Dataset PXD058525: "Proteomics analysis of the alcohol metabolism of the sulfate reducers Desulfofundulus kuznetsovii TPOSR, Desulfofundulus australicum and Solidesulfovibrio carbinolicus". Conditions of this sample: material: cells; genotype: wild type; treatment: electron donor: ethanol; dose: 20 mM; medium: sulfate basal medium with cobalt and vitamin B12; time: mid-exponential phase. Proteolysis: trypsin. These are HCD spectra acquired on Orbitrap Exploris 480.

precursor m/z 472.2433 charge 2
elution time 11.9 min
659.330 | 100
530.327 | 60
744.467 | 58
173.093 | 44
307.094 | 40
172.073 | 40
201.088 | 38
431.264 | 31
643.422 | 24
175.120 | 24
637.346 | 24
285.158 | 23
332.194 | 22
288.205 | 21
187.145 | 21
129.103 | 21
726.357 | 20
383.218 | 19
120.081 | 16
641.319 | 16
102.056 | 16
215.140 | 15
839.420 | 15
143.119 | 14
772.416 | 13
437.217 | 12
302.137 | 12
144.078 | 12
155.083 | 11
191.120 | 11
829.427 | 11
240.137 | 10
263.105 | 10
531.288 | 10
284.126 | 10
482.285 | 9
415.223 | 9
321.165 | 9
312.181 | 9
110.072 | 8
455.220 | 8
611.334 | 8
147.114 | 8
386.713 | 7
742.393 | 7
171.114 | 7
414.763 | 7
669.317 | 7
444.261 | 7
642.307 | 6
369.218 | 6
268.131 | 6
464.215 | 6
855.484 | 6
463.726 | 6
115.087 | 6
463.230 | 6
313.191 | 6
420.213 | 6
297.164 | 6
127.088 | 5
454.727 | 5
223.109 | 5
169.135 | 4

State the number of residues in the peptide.
Residue count: 8.

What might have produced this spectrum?
NGIEFAHR
Chance of being right: 99%

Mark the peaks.
102.056 imm(E)
110.072 imm(H)
120.081 imm(F)
144.078 a_2
172.073 b_2
175.120 y_1
268.131 b_3-NH3
285.158 b_3
312.181 y_2
321.165 y_5-H2O++
383.218 y_3
386.713 y_6++
415.223 y_7++
463.726 precursor-NH3++
641.319 y_5-H2O
642.307 y_5-NH3
659.330 y_5
772.416 y_6
Looks chimeric with: AETIVVNAK [z=2] - y_1 147.114, b_2 201.088, b_3 302.137, y_3 332.194, y_4 431.264, y_6 643.422, y_7 744.467